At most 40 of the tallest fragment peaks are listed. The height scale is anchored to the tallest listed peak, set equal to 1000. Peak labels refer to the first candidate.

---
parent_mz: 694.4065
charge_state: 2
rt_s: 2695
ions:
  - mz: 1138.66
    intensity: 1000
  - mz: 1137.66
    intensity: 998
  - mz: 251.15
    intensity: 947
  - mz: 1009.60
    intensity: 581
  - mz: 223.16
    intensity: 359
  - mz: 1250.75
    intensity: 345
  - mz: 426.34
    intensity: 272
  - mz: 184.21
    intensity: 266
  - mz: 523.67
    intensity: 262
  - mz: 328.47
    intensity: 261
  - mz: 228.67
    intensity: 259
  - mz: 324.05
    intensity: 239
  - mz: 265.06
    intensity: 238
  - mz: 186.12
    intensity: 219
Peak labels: 223.16 is a2; 251.15 is b2; 1009.60 is y9; 1137.66 is y11; 1138.66 is y11 13C; 1250.75 is y12
Call: HLGAPDLPLVISR
Reliability: probable, 90%
Calculated mass: 1386.7983 Da | Error: +0.1 ppm | Intensity explained: 68% | Residues whose order the peaks leave open: G3-A4, P5-R13

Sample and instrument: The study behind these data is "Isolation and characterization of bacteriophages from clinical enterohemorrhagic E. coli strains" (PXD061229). Sample conditions: organism: Escherichia phage; strain: phi346; material: CsCl-purified phage particles; shiga toxin gene: stx2a present. The proteins underwent trypsin digestion. Data were collected with HCD fragmentation on Orbitrap Fusion Lumos.